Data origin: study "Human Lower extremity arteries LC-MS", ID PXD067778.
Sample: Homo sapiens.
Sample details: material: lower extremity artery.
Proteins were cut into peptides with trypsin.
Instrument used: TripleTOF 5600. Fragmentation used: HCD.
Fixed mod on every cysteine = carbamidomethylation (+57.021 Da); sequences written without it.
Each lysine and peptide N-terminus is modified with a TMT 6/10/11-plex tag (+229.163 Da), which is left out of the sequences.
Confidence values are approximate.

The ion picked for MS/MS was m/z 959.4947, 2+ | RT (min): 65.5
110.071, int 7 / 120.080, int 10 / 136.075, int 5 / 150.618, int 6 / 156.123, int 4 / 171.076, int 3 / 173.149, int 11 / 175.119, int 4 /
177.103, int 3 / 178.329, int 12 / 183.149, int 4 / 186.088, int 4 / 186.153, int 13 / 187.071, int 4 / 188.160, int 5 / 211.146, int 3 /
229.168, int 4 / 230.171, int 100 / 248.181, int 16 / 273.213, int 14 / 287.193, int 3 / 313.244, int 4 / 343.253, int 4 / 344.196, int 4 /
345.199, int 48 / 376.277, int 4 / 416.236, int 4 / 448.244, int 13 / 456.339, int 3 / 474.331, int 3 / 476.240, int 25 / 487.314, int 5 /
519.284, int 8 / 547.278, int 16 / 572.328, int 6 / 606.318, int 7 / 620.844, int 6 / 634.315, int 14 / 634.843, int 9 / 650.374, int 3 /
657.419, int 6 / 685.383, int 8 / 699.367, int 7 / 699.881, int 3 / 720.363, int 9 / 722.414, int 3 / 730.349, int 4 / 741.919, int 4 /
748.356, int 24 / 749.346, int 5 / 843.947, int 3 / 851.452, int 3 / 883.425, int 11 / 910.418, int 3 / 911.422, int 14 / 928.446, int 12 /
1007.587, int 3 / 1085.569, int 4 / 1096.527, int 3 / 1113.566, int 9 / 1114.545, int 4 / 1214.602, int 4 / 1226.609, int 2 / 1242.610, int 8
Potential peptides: {"DMASNYKELGFQG": "very strong, 99%"}
Mods: only the fixed ones
Molecular formula: C79[13C]8H134N18[15N]2O26S
Matched intensity: 60%
Cleavages seen: 8 of 12
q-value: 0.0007
Protein: Myoglobin (MB, P02144)
Position in protein: 142-154
Species: Homo sapiens
Measured neutral mass: 1916.975 Da
Identified fragments: 230.171 -> cleaved tag, 345.199 -> b1, 476.240 -> b2, 748.356 -> b5, 547.278 -> b3, 911.422 -> b6, 634.315 -> b4, 448.244 -> a2, 883.425 -> a6, 120.080 -> immonium F, 634.843 -> b7++, 720.363 -> a5, 519.284 -> a3, 699.367 -> b8++, 606.318 -> a4, 657.419 -> internal-KELG, 136.075 -> immonium Y, 730.349 -> b5-H2O, 186.088 -> y2-H2O, 187.071 -> y2-NH3, 722.414 -> internal-SNYK, 650.374 -> internal-YKE, 1007.587 -> y7